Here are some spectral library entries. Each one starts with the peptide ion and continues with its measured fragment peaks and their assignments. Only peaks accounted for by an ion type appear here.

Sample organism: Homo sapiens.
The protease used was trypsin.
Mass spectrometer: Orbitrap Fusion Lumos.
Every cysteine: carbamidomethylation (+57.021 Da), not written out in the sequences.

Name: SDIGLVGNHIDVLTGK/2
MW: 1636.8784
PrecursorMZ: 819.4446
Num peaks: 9
147.112 24 y1
203.065 23 b2
204.134 42 y2
305.182 39 y3
373.172 32 b4
400.254 32 y4-H2O
517.332 23 y5
1053.567 100 y10
1152.620 23 y11
Estimated probability: 0.99